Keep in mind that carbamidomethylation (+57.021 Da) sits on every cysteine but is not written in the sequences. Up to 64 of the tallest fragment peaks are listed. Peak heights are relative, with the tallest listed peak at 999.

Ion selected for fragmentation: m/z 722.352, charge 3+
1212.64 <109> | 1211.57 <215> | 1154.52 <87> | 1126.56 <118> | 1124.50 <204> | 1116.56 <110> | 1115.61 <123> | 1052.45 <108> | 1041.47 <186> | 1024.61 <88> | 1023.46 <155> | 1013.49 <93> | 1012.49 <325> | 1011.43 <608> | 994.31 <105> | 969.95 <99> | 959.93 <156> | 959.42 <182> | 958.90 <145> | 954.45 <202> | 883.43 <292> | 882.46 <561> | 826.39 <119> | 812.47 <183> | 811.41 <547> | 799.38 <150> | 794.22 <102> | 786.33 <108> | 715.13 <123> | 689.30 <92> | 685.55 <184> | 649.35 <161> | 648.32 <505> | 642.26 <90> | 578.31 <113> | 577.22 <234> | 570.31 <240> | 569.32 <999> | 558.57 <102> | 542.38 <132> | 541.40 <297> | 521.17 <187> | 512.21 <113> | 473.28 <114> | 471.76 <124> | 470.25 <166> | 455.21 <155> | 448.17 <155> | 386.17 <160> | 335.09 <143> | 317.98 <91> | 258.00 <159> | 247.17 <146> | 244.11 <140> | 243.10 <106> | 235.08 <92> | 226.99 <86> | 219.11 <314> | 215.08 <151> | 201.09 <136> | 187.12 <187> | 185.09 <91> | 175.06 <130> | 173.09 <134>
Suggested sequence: GRLE[Methyl]VPCQSLEAYAELCR (50%); or GR[Methyl]LEVPCQSLEAYAELCR (35%)
Localization is not certain.
Protein match: Mucin-5B (MUC5B, Q9HC84) | Position in protein: 5322-5339 | Neutral mass: 2164.034 Da
Interpreted peaks, assuming the first:
1212.64 <109> y_10+ isotope | 1211.57 <215> y_10+ | 1154.52 <87> b_10+ | 1126.56 <118> ? | 1124.50 <204> y_9+ | 1116.56 <110> ? | 1115.61 <123> ? | 1052.45 <108> ? | 1041.47 <186> b_9+ | 1024.61 <88> b_9-H2O+ isotope | 1023.46 <155> b_9-H2O+ | 1013.49 <93> ? | 1012.49 <325> y_8+ isotope | 1011.43 <608> y_8+ | 994.31 <105> ? | 969.95 <99> ? | 959.93 <156> ? | 959.42 <182> ? | 958.90 <145> ? | 954.45 <202> b_8+ | 883.43 <292> y_7+ isotope | 882.46 <561> y_7+ | 826.39 <119> b_7+ | 812.47 <183> y_6+ isotope | 811.41 <547> y_6+ | 799.38 <150> ? | 794.22 <102> ? | 786.33 <108> ? | 715.13 <123> ? | 689.30 <92> ? | 685.55 <184> ? | 649.35 <161> ? | 648.32 <505> y_5+ | 642.26 <90> b_11++ | 578.31 <113> y_4+ isotope | 577.22 <234> y_4+ | 570.31 <240> b_5+ isotope | 569.32 <999> b_5+ | 558.57 <102> ? | 542.38 <132> ? | 541.40 <297> ? | 521.17 <187> b_9++ | 512.21 <113> b_9-H2O++ | 473.28 <114> ? | 471.76 <124> ? | 470.25 <166> b_4+ | 455.21 <155> ? | 448.17 <155> y_3+ | 386.17 <160> ? | 335.09 <143> y_2+ | 317.98 <91> ? | 258.00 <159> ? | 247.17 <146> ? | 244.11 <140> ? | 243.10 <106> ? | 235.08 <92> ? | 226.99 <86> ? | 219.11 <314> ? | 215.08 <151> ? | 201.09 <136> ? | 187.12 <187> ? | 185.09 <91> ? | 175.06 <130> y_1+ | 173.09 <134> ?

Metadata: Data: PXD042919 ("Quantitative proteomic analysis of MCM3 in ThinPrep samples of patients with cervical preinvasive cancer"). The sample originates from Homo sapiens. Sample conditions: material: cervical cytology cells (ThinPrep liquid-based sample); method: Orbitrap Fusion, DDA. Protease for the digest: trypsin. Expect fragment mass errors of up to 0.5 m/z.